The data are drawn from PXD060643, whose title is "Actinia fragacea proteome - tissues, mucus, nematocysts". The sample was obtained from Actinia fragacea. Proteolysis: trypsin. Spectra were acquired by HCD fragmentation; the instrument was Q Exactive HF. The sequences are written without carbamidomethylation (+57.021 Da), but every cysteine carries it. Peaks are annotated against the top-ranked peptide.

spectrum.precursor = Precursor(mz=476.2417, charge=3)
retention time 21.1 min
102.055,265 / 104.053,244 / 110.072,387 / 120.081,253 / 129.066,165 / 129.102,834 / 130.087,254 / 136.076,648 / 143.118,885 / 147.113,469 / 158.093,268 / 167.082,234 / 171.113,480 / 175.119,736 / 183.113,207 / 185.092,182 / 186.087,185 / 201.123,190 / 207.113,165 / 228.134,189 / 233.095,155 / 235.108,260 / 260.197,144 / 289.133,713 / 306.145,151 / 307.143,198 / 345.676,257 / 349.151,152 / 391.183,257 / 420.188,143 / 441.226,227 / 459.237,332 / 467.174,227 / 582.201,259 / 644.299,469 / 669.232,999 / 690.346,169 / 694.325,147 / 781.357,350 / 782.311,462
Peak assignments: 129.10 = y1-H2O | 136.08 = immonium Y | 147.11 = y1 | 644.30 = y6 | 110.07 = immonium H | 781.36 = y7 | 391.18 = y7++ | 130.09 = y1-NH3 | 228.13 = b2 | 349.15 = int NAY | 306.15 = int AYA | 420.19 = int NAYA
Ranking:
#1 INAYAIHGPDNNK, probability 90%
Precursor error: +2.2 ppm
Bond coverage: 4 of 12
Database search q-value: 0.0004
Source protein: Uncharacterized protein LOC116292208 isoform X1 (LOC116292208, A0A6P8HRL9)
Neutral mass: 1425.703 Da